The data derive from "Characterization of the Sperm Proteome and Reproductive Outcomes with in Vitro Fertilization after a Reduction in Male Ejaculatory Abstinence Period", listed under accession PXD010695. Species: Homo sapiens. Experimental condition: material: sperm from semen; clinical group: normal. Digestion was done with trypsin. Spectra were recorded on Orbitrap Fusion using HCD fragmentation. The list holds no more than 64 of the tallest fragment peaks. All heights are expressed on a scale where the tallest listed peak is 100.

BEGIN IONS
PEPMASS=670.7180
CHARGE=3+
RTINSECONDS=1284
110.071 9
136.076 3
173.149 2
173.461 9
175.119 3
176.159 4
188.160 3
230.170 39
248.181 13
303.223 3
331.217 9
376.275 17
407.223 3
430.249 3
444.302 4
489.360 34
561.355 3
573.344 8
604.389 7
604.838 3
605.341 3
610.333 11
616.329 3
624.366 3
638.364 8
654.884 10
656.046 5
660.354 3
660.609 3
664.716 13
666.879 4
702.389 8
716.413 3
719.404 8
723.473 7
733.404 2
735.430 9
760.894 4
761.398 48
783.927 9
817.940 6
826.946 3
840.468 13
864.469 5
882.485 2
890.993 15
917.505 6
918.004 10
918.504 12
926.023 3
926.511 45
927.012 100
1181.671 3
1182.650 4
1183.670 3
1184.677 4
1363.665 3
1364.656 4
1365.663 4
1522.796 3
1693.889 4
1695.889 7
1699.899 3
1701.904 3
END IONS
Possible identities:
  [TMT6plex]-TLEESK[TMT6plex]EMDIK[TMT6plex]	99%
Mods: a TMT 6/10/11-plex tag on the N-terminus, a TMT 6/10/11-plex tag on K6 and a TMT 6/10/11-plex tag on K11
Formula: C79[13C]12H155N16[15N]3O28S
Theoretical neutral mass: 2009.1323 Da
Precursor mass error: -0.1 ppm
Bond coverage: 9 of 10
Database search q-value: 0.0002
From protein: E3 ubiquitin-protein ligase HUWE1 (HUWE1, Q7Z6Z7)
Interpreted peaks: 230.170 (cleaved tag), 303.223 (a1), 331.217 (b1), 376.275 (y1), 444.302 (b2), 489.360 (y2), 573.344 (b3), 604.389 (y3), 638.364 (b7++), 654.884 (y7++), 664.716 (precursor-H2O+++), 702.389 (b4), 719.404 (y8++), 735.430 (y4), 761.398 (b9++), 783.927 (y9++), 817.940 (b10++), 840.468 (y10++), 864.469 (y5)